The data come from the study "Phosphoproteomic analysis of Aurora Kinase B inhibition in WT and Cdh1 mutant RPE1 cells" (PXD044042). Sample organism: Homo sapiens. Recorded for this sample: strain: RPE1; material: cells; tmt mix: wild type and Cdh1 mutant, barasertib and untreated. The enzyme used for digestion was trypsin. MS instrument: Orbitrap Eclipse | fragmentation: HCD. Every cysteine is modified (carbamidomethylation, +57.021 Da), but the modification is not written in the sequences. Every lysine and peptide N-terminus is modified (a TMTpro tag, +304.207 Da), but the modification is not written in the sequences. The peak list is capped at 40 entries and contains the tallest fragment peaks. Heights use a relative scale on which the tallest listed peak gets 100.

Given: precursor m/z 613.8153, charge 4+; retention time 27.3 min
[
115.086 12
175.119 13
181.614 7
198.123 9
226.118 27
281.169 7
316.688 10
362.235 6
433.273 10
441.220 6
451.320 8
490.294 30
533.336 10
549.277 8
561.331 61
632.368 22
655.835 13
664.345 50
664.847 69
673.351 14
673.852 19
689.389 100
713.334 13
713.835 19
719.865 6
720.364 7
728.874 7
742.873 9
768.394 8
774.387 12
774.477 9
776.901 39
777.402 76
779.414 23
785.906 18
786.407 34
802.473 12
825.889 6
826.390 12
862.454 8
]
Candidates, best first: {"GAGAAGLPQPPRES[+79.9663]PQLHER": "99%"}
Modified residues: phosphorylation on S14; Theoretical neutral mass: 2451.2345 Da; Mass error: -1.0 ppm; Explained intensity: 56%; Backbone bonds with an ion: 11 of 19; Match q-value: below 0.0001; Source protein: Junctophilin-2 (JPH2, Q9BR39); Location: 456-475; Organism: Homo sapiens; Precursor neutral mass: 2451.232 Da
Fragment ions: y1 = 175.12, int(PQ-CO) = 198.12, int(PQ) = 226.12, b1 = 362.24, b2 = 433.27, y3 = 441.22, b3 = 490.29, a4 = 533.34, b4 = 561.33, b5 = 632.37, y5-H2O = 664.35, b6 = 689.39, y11 2+ = 713.33, y11 2+ 13C = 713.84, a7 = 774.48, y13-H3PO4 2+ = 776.90, y6 = 779.41, b7 = 802.47, y13 2+ = 825.89